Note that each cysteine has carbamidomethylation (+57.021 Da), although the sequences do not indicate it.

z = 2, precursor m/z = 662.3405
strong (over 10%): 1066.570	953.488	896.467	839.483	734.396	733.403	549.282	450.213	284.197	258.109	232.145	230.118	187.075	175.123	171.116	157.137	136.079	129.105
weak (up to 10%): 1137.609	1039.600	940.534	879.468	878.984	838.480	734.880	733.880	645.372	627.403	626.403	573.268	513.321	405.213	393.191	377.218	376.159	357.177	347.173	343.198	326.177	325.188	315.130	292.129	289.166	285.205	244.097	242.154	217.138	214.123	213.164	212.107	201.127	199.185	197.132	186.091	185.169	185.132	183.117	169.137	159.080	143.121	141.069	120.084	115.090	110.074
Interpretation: ADAIVLMTM[Oxidation]TNK, probability 40% / ADAIVLM[Oxidation]TMTNK, probability 25%
Too few site-determining ions to place the modification firmly.
Neutral mass: 1322.666 Da
Annotated peaks, taking the likeliest candidate:
* 953.488 = y8
* 258.109 = b3
* 284.197 = internal-AIV
* 1066.570 = y9
* 230.118 = a3
* 1137.609 = y10

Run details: The sample under study is from Myxococcus xanthus DK 1622. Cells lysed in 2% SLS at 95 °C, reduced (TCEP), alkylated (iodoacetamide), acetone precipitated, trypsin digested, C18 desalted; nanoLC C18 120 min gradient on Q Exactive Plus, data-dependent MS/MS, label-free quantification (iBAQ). Conditions of this sample: strain: DK1622 derivative. The sample was digested using trypsin.